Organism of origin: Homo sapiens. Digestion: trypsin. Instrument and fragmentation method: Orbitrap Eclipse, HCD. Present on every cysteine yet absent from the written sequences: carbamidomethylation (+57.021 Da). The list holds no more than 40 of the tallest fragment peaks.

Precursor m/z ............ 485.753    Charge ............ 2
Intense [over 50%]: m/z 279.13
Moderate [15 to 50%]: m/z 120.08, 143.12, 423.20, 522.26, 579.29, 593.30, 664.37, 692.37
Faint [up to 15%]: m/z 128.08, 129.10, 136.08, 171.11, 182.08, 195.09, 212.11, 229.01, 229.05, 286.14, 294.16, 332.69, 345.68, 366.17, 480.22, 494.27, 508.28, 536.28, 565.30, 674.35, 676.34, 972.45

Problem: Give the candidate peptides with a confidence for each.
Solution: GIDIHGVPY (confidence 0.95)

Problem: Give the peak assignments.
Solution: y(2) (279.13); a(2) (143.12); b(7) (692.37); b(6) (593.30); a(7) (664.37); int DIHG (423.20); int HGV (294.16); Imm-Y (136.08); int HG (195.09); b(5) (536.28); a(5) (508.28); b(3) (286.14); b(2) (171.11); int DIH (366.17); y(1) (182.08)